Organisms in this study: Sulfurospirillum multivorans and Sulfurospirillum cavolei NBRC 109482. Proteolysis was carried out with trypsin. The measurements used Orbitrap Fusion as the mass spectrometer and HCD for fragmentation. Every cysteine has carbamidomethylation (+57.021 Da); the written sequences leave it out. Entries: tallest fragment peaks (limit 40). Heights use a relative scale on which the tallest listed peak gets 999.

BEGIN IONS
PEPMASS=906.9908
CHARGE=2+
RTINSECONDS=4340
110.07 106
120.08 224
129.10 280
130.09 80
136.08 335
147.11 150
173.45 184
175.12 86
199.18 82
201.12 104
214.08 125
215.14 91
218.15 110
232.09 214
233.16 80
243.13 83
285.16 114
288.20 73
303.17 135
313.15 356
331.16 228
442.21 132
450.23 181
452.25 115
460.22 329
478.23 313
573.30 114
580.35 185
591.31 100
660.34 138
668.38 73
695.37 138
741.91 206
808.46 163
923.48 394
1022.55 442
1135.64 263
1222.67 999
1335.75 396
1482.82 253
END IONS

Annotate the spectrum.
147.11: y1, 218.15: y2, 452.25: y4, 580.35: y5, 695.37: y6, 808.46: y7, 923.48: y8, 1022.55: y9, 1135.64: y10, 1222.67: y11, 1335.75: y12, 668.38: y12^2+, 1482.82: y13, 741.91: y13^2+, 232.09: b3, 331.16: b4, 478.23: b5, 591.31: b6, 129.10: y1-H2O, 130.09: y1-NH3, 201.12: y2-NH3, 214.08: b3-H2O, 313.15: b4-H2O, 460.22: b5-H2O, 573.30: b6-H2O, 660.34: b7-H2O, 303.17: a4, 450.23: a5, 120.08: imm. F

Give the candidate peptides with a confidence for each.
SGSVFISLVDIDKSFAK - 0.99

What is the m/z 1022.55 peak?
The peak at m/z 1022.55 is assigned to y9, which represents the last 9 residues (VDIDKSFAK), charge 1+.

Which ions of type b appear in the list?
b3, b4, b5 and b6.